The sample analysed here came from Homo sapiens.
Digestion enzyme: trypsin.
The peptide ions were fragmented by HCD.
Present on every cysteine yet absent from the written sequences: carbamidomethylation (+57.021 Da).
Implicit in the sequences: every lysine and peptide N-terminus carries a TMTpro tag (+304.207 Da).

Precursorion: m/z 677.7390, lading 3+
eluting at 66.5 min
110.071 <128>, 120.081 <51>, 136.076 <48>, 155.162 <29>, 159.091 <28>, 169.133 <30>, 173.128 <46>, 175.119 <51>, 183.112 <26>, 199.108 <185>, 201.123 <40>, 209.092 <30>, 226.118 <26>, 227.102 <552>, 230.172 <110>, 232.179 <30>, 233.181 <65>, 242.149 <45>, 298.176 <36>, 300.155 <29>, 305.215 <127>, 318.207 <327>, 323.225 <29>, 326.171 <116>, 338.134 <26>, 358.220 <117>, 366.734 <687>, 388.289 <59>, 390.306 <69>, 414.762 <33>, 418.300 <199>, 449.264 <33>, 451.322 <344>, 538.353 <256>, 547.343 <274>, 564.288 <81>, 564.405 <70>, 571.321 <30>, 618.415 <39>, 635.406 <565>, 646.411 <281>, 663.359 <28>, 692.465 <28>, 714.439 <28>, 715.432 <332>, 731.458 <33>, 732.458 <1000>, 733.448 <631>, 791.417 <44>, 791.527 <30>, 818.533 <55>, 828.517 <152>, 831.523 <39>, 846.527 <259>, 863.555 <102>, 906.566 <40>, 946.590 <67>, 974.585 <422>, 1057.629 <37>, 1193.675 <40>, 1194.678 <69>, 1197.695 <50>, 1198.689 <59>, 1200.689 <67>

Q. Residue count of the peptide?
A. A total of 13 residues.

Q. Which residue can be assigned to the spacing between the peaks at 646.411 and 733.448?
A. Taking the difference yields 87.037, in agreement with serine (S), residue mass 87.032.

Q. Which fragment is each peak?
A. 451.322: y1 +K, 538.353: y2 +S, 635.406: y3 +P, 318.207: y3^2, 732.458: y4 +P, 366.734: y4^2, 831.523: y5 +V, 1057.629: y7 +PE, 418.300: b1 +I, 547.343: b2 +E, 646.411: b3 +V, 733.448: b4 +S, 846.527: b5 +L, 974.585: b6 +Q, 1200.689: b8 +PE, 358.220: y4-17^2, 715.432: b4-18, 828.517: b5-18, 390.306: a1, 618.415: a3, 818.533: a5, 946.590: a6, 173.128: SL-28 internal, 183.112: SL-18 internal, 199.108: PE-28 internal, 201.123: SL internal, 209.092: PE-18 internal, 226.118: QP internal, 227.102: PE internal, 242.149: LQ internal, 326.171: PEV internal, 305.215: cleaved tag

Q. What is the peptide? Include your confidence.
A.
- IEVSLQPEVPPSK	very strong, 99%

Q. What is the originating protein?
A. Nucleolar protein 11 (NOL11, Q9H8H0), residues 387 to 399.

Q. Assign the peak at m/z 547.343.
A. m/z 547.343, ion b2, the first 2 residues (IE), charge 1+.

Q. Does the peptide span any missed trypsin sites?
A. Missed sites: 0.